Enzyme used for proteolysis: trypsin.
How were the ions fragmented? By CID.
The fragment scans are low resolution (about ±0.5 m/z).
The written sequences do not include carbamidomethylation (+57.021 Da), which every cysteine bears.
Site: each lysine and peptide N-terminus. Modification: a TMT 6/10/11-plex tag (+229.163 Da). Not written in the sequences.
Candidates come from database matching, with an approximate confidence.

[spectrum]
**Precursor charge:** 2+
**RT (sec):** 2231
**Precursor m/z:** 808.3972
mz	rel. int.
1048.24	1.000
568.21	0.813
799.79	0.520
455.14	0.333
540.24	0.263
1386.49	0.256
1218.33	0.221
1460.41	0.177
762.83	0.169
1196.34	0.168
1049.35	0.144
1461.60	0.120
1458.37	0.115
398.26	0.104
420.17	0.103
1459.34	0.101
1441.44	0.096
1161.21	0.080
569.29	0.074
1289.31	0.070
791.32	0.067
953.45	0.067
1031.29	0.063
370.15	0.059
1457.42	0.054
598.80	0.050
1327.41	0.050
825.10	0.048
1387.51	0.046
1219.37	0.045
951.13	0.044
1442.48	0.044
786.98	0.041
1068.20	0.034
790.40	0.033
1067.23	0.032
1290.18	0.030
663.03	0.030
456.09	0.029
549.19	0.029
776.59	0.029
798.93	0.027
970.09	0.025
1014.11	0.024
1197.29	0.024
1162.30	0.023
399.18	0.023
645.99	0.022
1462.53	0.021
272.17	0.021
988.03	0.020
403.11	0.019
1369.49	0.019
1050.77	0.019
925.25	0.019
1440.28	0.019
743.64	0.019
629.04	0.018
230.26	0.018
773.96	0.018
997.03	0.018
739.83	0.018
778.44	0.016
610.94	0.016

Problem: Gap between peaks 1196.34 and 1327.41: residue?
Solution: With a residue mass of 131.04, methionine (M) matches the gap of 131.07.

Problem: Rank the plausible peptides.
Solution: PAGLPCQNEMNR
Confidence in the match: 0.99
Not ruled out: -

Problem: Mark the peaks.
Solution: {"y3 +MNR": 420.17, "y4 +E": 549.19, "y5 +N": 663.03, "y6 +Q": 791.32, "y7 +C": 951.13, "y8 +P": 1048.24, "y9 +L": 1161.21, "y10 +G": 1218.33, "y11 +A": 1289.31, "b2 +PA": 398.26, "b3 +G": 455.14, "b4 +L": 568.21, "b6 +PC": 825.10, "b7 +Q": 953.45, "b8 +N": 1067.23, "b9 +E": 1196.34, "b10 +M": 1327.41, "b11 +N": 1441.44, "y5-NH3": 645.99, "y8-NH3": 1031.29, "a2": 370.15, "a4": 540.24, "b2 isotope": 399.18, "b3 isotope": 456.09, "b4 isotope": 569.29, "y9 isotope": 1162.30, "b9 isotope": 1197.29, "y10 isotope": 1219.37, "y11 isotope": 1290.18, "b11 isotope": 1442.48}

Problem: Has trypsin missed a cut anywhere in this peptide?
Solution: No, none.

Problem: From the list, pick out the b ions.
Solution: b2, b3, b4, b6, b7, b8, b9, b10 and b11.

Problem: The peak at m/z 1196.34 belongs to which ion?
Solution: m/z 1196.34: b9, the first 9 residues (PAGLPCQNE), charge 1+.

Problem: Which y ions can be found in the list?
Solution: y3, y4, y5, y6, y7, y8, y9, y10 and y11.